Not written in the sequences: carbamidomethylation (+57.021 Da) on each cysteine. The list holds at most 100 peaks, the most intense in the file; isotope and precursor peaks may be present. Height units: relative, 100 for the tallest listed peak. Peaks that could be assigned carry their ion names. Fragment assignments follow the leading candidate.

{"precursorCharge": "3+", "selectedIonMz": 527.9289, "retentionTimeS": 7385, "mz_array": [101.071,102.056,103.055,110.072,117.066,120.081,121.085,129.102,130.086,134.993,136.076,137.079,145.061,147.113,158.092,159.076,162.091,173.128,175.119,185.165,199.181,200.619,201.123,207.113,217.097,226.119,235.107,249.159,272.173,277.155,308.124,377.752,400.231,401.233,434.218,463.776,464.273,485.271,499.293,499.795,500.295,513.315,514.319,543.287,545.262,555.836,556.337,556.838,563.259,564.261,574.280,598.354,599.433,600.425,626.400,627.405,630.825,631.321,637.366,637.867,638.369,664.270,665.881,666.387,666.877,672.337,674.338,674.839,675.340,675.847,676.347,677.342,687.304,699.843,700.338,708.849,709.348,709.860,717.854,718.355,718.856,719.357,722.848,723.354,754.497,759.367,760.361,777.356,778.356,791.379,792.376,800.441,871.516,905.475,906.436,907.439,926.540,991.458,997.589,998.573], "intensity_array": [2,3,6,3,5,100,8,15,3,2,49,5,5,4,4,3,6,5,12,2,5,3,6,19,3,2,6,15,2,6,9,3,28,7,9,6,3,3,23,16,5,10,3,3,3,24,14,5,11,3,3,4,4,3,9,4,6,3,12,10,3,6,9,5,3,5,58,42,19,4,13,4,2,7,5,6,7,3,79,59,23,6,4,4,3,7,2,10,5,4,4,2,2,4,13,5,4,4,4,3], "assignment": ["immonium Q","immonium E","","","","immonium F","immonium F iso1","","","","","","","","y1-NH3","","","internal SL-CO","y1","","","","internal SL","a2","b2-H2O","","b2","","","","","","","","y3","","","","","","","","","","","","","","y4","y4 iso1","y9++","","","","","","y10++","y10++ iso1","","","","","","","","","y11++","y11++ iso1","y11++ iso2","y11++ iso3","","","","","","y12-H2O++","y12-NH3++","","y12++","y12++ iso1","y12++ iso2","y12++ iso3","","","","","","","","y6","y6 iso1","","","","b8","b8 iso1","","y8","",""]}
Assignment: FSSLRAEDIEQMR
Certainty: 0.99
Modifications: none; Elemental formula: C66H108N20O23S; Calculated mass: 1580.7617 Da; Share of listed intensity explained: 53%; Backbone bonds with an ion: 10 of 12; Protein: TBC1 domain family member 9B (TBC1D9B, Q66K14); Protein positions: 774-786; Protein's organism: Homo sapiens; Precursor neutral mass: 1580.765 Da; Residues the ladder does not order: A6-E7, Q11-M12

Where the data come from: Sample origin: Homo sapiens. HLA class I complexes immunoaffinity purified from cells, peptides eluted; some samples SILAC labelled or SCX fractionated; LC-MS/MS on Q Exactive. The sample: strain: HCC1143; material: cells; extract: HLA class I bound peptides (immunoprecipitation); method: Q Exactive. Fragmentation was carried out by HCD.